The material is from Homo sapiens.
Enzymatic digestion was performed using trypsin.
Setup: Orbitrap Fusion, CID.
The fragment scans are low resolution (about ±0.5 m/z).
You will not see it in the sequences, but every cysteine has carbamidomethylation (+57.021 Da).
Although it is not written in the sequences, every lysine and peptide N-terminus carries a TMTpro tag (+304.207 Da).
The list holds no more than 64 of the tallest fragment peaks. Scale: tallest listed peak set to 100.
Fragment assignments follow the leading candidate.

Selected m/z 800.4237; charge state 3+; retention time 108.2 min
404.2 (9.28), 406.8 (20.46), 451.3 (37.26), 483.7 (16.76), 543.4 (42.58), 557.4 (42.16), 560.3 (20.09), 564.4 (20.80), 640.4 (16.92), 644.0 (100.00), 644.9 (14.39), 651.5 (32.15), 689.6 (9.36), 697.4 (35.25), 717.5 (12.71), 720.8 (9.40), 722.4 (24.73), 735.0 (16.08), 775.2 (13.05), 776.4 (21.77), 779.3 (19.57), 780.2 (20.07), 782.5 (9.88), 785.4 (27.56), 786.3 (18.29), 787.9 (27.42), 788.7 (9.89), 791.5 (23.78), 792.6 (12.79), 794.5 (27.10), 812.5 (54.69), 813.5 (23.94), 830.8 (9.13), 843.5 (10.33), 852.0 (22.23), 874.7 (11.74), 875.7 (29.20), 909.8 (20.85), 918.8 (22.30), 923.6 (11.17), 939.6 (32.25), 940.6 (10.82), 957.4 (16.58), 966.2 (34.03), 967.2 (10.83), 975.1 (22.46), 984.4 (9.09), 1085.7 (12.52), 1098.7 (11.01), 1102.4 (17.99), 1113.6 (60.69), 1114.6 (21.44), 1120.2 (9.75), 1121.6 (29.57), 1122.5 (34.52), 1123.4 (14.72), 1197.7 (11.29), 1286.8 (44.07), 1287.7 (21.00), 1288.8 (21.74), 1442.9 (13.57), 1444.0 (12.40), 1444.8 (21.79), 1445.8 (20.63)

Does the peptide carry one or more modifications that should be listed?
No, there is none to report.

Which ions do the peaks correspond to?
406.8 b5²⁺
451.3 y1
483.7 b7²⁺
557.4 b8²⁺
560.3 b3
564.4 y2
640.4 b10-H2O²⁺
644.0 y8²⁺
651.5 y3
697.4 b4
717.5 y9²⁺
812.5 b5
813.5 b5 isotope
852.0 y12²⁺
918.8 b14²⁺
939.6 y5
940.6 y5 isotope
966.2 b15-H2O²⁺
975.1 b15²⁺
1113.6 b8
1114.6 b8 isotope
1286.8 y8
1287.7 y8 isotope

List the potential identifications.
* AALHDPGFPSYCQSLK (99%)

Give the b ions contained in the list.
b3, b4, b5, b7, b8, b14 and b15.

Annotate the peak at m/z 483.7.
m/z 483.7: b7²⁺, the first 7 residues (AALHDPG), charge 2+.

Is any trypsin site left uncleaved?
It has none.

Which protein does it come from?
Bromodomain adjacent to zinc finger domain protein 2A (BAZ2A, Q9UIF9), residues 906 to 921.